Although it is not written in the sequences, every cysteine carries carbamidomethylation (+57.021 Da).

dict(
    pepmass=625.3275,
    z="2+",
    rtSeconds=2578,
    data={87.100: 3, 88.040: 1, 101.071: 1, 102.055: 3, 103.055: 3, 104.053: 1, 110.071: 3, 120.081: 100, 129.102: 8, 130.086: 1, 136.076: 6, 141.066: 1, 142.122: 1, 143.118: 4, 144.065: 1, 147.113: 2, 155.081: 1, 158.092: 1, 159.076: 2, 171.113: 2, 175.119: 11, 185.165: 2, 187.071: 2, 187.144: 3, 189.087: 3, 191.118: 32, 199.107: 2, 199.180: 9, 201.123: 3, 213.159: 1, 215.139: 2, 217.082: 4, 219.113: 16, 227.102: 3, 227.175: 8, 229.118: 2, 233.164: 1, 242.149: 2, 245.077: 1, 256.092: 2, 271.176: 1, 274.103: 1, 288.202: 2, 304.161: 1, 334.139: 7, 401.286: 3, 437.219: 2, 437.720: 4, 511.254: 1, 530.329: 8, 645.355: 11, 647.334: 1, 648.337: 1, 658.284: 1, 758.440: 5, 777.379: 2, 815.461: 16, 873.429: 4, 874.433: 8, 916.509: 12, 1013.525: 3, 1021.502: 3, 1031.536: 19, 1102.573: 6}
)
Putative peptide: FADTGIDELLR
Match confidence: very high, 99%
Modifications: none | Theoretical neutral mass: 1248.6350 Da | Share of listed intensity explained: 80% | Bond coverage: 10 of 10 | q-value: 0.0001 | Measured neutral mass: 1248.640 Da | Residues whose order the peaks leave open: none
Annotated peaks:
175.119 y(1) +R
288.202 y(2) +L
401.286 y(3) +L
530.329 y(4) +E
645.355 y(5) +D
758.440 y(6) +I
815.461 y(7) +G
916.509 y(8) +T
1031.536 y(9) +D
1102.573 y(10) +A
219.113 b(2) +FA
334.139 b(3) +D
158.092 y(1)-NH3
271.176 y(2)-NH3
1013.525 y(9)-H2O
191.118 a(2)
141.066 int. TG-H2O
143.118 int. GI-CO
159.076 int. TG
171.113 int. GI
187.071 int. AD
189.087 int. DT-CO
199.180 int. LL-CO
201.123 int. ID-CO
217.082 int. DT
227.175 int. LL
229.118 int. ID
245.077 int. DE
256.092 int. DTG-H2O
274.103 int. DTG
88.040 immonium D
102.055 immonium E
120.081 immonium F

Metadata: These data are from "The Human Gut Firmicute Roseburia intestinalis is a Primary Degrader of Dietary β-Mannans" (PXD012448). The sample was taken from Roseburia intestinalis L1-82. Peptides were generated by digestion with trypsin. Instrument: Q Exactive (fragmentation by HCD).